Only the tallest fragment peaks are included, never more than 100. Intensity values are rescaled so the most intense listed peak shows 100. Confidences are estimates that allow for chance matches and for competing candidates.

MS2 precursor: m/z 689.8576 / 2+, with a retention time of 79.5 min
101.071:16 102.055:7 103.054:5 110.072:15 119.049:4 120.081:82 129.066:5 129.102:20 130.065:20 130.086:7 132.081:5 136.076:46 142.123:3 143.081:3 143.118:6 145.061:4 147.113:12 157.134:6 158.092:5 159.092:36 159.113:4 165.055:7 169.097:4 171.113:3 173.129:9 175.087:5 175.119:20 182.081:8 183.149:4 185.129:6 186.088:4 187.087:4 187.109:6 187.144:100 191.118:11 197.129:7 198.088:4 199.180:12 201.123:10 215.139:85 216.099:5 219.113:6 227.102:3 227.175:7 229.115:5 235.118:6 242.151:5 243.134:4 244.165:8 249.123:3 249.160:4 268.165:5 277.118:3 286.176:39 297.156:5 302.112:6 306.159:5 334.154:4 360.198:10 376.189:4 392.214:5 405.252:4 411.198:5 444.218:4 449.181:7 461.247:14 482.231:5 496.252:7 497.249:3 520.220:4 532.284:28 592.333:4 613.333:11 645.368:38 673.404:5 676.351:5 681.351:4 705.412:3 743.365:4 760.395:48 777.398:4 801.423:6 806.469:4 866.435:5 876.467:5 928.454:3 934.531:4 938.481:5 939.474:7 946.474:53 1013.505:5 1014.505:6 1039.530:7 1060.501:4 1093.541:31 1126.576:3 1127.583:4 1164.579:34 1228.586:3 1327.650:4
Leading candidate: TLAFWDIATGQR, probability 0.99
Modified residues: none; Calculated mass: 1377.7041 Da; Intensity explained: 62%; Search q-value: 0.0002; Species: Drosophila melanogaster
Ion assignments: 187.144: a2, 215.139: b2, 120.081: imm(F), 946.474: y8, 760.395: y7, 286.176: b3, 645.368: y6, 159.092: imm(W), 1164.579: y10, 1093.541: y9, 532.284: y5, 175.119: y1, 101.071: imm(Q), 461.247: y4, 191.118: internal AF-CO, 360.198: y3, 197.129: b2-H2O, 449.181: internal FWD, 219.113: internal AF, 302.112: internal WD, 157.134: internal LA-CO, 185.129: internal LA, 268.165: b3-H2O, 158.092: y1-NH3, 306.159: internal FW-CO, 743.365: y7-NH3, 186.088: internal GQ, 520.220: internal AFWD, 444.218: y4-NH3, 334.154: internal FW, 681.351: precursor-NH3 2+

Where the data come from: In terms of species, the sample is from Drosophila melanogaster. For digestion, trypsin was used. The mass spectrometer used was Q Exactive, with HCD as the fragmentation method.